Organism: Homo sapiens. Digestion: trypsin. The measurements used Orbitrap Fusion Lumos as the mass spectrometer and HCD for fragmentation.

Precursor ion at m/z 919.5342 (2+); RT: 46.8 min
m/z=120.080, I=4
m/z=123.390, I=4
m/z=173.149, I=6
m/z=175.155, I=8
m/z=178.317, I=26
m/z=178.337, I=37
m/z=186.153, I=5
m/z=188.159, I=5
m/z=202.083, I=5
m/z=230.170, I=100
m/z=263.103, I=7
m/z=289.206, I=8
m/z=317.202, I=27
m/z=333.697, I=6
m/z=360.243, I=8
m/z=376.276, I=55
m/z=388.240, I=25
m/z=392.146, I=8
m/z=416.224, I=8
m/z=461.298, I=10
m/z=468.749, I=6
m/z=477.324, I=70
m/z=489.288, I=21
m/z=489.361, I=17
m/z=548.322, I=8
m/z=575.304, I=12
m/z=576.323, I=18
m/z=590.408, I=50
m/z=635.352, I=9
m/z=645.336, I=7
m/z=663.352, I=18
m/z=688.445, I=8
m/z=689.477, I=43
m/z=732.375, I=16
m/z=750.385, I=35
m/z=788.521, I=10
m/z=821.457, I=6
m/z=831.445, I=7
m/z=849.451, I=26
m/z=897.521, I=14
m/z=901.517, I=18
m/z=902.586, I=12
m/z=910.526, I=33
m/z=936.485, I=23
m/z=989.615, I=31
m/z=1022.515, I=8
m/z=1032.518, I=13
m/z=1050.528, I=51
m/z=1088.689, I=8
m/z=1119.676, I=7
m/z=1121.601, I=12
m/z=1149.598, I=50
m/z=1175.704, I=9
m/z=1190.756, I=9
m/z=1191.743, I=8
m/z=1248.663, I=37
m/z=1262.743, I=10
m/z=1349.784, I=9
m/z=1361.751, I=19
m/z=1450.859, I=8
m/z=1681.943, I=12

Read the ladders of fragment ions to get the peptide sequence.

For the precursor at m/z 919.5342 in charge state 2+, the neutral mass is 1837.054 Da.

y ions: C-terminus first, starting mass water plus a proton (19.018):
y1 376.276: +357.258 = K(+229.16)
y2 477.324: +101.048 = T
y3 590.408: +113.084 = L/I
y4 689.477: +99.069 = V
y6 902.586: +213.109 = a gap consistent with G + R, or N + V
y7 989.615: +87.029 = S
y8 1088.689: +99.074 = V
y10 1262.743: +174.054 = maybe S + S
y11 1349.784: +87.041 = S
Remainder from the last y ion to MH+: 488.28 = a gap consistent with C(+57.02) + V, or M + Q, after taking off the terminal +229.16

b ladder, read from the N-terminal end, beginning with a proton (1.007):
b1 317.202: +316.195 = S with the terminal +229.16
b2 388.240: +71.038 = A
b3 489.288: +101.048 = T
b4 576.323: +87.035 = S
b5 663.352: +87.029 = S
b6 750.385: +87.033 = S
b7 849.451: +99.066 = V
b8 936.485: +87.034 = S
b9 1050.528: +114.043 = N
b10 1149.598: +99.070 = V
b11 1248.663: +99.065 = V
b12 1361.751: +113.088 = L/I
Interval from the last b ion to the full peptide (MH+ less H2O): 458.30 = a gap consistent with K(+229.16) + T

The sequence assigned to this spectrum is [TMT6plex]-SATSSSVSNVVITK[TMT6plex], and its computed mass is 1837.056 Da. Telling L from I takes more than these masses.

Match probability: 99%
Peak annotations: 202.083 internal SN, 230.170 tag ion, 289.206 a1, 317.202 b1, 360.243 a2, 376.276 y1, 388.240 b2, 461.298 a3, 477.324 y2, 489.288 b3, 548.322 a4, 576.323 b4, 590.408 y3, 645.336 b5-18, 663.352 b5, 689.477 y4, 732.375 b6-18, 750.385 b6, 821.457 a7, 831.445 b7-18, 849.451 b7, 902.586 y6, 910.526 prec-18(2+), 936.485 b8, 989.615 y7, 1032.518 b9-18, 1050.528 b9, 1088.689 y8, 1121.601 a10, 1149.598 b10, 1248.663 b11, 1262.743 y10, 1349.784 y11, 1361.751 b12